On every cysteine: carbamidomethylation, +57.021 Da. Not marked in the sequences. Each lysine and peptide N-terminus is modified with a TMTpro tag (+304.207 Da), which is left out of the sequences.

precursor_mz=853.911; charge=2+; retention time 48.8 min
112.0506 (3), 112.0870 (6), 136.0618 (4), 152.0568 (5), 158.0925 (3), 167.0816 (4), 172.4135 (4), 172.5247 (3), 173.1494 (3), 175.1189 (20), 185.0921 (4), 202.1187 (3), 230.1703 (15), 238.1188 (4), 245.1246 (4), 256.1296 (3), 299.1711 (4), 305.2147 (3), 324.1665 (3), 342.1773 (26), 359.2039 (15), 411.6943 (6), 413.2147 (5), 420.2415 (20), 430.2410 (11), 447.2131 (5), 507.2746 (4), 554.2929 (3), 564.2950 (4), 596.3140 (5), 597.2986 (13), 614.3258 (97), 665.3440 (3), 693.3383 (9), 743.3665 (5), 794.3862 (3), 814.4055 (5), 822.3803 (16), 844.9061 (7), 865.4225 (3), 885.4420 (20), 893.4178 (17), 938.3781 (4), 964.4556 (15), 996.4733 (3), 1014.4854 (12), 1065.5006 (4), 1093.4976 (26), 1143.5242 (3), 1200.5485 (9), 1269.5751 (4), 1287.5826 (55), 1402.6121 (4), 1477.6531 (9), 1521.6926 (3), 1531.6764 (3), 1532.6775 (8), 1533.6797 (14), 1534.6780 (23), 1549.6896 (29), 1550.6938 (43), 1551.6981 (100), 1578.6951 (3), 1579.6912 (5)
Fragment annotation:
614.3258	y6
1287.5826	y13
342.1773	y3-NH3
1093.4976	b8
420.2415	b1
885.4420	y9
175.1189	y1
893.4178	b6
822.3803	b5
359.2039	y3
964.4556	b7
597.2986	y6-NH3
1014.4854	y10
430.2410	y4
693.3383	b4
1200.5485	y12
844.9061	precursor-H2O²⁺
112.0870	imm. R-NH3
743.3665	y7
814.4055	y8
413.2147	y4-NH3
596.3140	y6-H2O
185.0921	PS internal
507.2746	b2
245.1246	y2-NH3
1269.5751	y13-H2O
238.1188	PSA-H2O internal
1065.5006	a8
564.2950	b3
167.0816	PS-H2O internal
305.2147	intact tag
158.0925	y1-NH3
794.3862	a5
256.1296	PSA internal
665.3440	a4
1143.5242	y11
865.4225	a6
996.4733	y10-H2O
Ranked matches:
  DSGEEAAEPSAPSR, 99%
Modifications: only the fixed ones
Formula: C63[13C]7H112N18[15N]2O29
Monoisotopic mass: 1705.8080 Da
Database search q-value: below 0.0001
Organism: Homo sapiens
Neutral mass: 1705.807 Da
Order not shown by the fragments: P9-S10, P12-S13

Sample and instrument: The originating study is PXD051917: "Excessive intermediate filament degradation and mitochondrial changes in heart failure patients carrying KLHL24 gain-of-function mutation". The sample originates from Homo sapiens. Proteins were subjected to digestion with trypsin. Peptides were fragmented with HCD and the spectra were recorded on Orbitrap Exploris 480.